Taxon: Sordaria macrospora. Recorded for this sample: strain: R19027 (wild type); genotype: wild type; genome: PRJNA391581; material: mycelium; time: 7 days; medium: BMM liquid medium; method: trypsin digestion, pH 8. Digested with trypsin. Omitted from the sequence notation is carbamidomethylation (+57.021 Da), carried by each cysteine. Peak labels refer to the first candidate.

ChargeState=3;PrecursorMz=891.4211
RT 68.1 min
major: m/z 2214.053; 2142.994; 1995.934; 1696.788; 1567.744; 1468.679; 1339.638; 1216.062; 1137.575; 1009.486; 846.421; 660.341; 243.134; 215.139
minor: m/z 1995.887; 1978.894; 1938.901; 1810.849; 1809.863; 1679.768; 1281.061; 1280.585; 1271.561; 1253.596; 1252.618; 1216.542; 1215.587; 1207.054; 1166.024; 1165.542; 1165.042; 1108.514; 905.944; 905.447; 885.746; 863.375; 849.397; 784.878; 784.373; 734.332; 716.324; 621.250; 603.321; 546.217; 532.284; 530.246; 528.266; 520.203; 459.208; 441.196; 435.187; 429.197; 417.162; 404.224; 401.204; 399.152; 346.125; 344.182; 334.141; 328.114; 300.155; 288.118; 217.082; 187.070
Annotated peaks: {"y3": 404.224, "y4": 532.284, "y5": 603.321, "y6": 660.341, "y7": 846.421, "y8": 1009.486, "y9": 1137.575, "y10": 1252.618, "y11": 1339.638, "y12": 1468.679, "y13": 1567.744, "y13(2+)": 784.373, "y14": 1696.788, "y15": 1809.863, "y15(2+)": 905.447, "y16": 1938.901, "y17": 1995.934, "y18": 2142.994, "y19": 2214.053, "y20(2+)": 1165.042, "b2": 243.134, "b3": 344.182, "b4": 459.208, "b5": 530.246, "b7": 734.332, "b8": 863.375, "y14-NH3": 1679.768, "y17-NH3": 1978.894, "y21-NH3(2+)": 1207.054, "y22-NH3(2+)": 1271.561, "b4-H2O": 441.196, "b7-H2O": 716.324, "b17-NH3": 1995.887, "a2": 215.139, "parent-NH3(3+)": 885.746, "internal DA": 187.070, "internal TD": 217.082, "internal TDA": 288.118, "internal GEI": 300.155, "internal ETD-H2O": 328.114, "internal DAF": 334.141, "internal ETD": 346.125, "internal ETDA": 417.162, "internal GEIE": 429.197, "internal TDAF": 435.187}
Peptide call: IETDAFGEIEVESDKYWGAQTQR (99%)
Chemical formula: C117H174N30O42 | Theoretical neutral mass: 2671.2402 Da | Bond coverage: 19 of 22 | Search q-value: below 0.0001 | Protein match: fumarate hydratase (SMACR_05224, A0A8S8ZTA8) | Neutral mass: 2671.241 Da | Order taken from the database: I1-E2, T21-R23